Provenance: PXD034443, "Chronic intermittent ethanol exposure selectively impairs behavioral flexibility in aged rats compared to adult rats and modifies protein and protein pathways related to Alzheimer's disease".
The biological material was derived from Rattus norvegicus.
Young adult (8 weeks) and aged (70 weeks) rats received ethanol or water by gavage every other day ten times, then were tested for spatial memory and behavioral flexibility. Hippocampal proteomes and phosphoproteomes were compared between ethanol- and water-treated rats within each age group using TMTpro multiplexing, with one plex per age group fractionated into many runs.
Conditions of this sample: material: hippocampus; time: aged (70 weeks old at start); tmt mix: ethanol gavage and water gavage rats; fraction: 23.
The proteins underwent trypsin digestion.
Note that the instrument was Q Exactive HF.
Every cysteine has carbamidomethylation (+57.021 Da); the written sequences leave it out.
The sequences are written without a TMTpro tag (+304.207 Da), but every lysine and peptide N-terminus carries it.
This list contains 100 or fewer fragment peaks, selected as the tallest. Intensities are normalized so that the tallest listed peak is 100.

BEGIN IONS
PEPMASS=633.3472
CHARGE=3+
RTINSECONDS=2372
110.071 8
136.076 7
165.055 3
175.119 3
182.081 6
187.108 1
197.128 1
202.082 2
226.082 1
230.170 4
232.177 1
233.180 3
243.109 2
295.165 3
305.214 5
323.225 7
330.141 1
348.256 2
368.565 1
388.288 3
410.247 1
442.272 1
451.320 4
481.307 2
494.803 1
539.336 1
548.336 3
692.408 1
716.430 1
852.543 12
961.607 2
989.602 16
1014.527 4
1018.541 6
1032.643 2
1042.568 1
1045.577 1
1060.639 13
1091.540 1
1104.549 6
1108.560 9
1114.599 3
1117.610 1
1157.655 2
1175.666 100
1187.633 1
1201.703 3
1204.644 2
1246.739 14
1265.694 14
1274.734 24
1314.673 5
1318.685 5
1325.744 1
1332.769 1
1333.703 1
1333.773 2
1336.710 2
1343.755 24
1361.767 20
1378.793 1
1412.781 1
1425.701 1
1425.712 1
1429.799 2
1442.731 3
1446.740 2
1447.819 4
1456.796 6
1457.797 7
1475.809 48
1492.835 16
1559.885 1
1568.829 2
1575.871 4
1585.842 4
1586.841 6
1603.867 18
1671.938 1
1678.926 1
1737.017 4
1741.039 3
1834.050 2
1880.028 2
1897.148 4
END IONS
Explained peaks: immonium H (110.071) | immonium Y (136.076) | y1 (182.081) | internal-VS (187.108) | internal-SN (202.082) | internal-NQ (243.109) | y2 (295.165) | whole tag (305.214) | internal-SNQ (330.141) | b2 (852.543) | a3 (961.607) | b3 (989.602) | a4 (1032.643) | b4 (1060.639) | b5-H2O (1157.655) | b5 (1175.666) | a6 (1246.739) | b6 (1274.734) | a7 (1333.773) | b7-H2O (1343.755) | b7 (1361.767) | a8 (1447.819) | b8-H2O (1457.797) | b8 (1475.809) | a9 (1575.871) | b9-NH3 (1586.841) | b9 (1603.867)
Proposed peptide: KDHADVSNQLY
Reliability: 0.99
Competing matches: none
Elemental formula: C71[13C]14H134N18[15N]4O26
Calculated monoisotopic mass: 1897.0191 Da
Error: +0.4 ppm
Share of listed intensity explained: 67%
Cleavages seen: 9 of 10
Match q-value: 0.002
Source protein: V-type proton ATPase subunit B, brain isoform (Atp6v1b2, P62815)
Protein positions: 413-423
Species: Rattus norvegicus